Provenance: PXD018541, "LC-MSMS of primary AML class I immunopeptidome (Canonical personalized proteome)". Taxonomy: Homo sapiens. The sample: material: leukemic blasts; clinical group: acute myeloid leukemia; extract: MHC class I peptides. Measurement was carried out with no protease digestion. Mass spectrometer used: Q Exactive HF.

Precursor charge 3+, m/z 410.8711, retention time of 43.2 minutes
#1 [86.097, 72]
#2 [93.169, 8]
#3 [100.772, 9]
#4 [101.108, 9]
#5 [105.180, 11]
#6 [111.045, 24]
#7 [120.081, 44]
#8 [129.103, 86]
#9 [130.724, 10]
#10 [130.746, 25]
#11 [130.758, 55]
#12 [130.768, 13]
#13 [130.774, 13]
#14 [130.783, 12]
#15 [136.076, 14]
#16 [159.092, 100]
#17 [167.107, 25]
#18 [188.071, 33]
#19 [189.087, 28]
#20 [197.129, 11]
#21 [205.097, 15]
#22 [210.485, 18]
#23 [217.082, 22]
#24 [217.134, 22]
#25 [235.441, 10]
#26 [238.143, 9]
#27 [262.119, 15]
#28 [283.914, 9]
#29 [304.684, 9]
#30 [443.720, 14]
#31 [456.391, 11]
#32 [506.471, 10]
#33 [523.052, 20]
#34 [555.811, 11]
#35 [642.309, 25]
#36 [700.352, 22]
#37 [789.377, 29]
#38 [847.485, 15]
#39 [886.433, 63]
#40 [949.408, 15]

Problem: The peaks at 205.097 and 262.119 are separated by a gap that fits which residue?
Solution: The step is 57.022; glycine (G) has residue mass 57.021 and matches it.

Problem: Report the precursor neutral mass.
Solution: 1229.591 Da = 3 × (m/z − 1.00728).

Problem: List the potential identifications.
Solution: KSEPFSRHGW
Est. probability: 0.99

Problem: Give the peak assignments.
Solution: 101.108 is a1, 120.081 is Imm-F, 159.092 is Imm-W, 205.097 is y1, 262.119 is y2, 443.720 is y7^2+, 642.309 is y5, 789.377 is y6, 886.433 is y7

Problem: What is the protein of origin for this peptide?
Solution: Protein Jumonji (JARID2, Q92833), residues 881 to 890.

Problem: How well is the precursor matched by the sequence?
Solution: Taking 410.8720 as the calculated m/z, the error equals -2.2 ppm.

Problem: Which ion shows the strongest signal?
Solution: m/z 159.092 is labelled Imm-W, which refers to the immonium ion of tryptophan.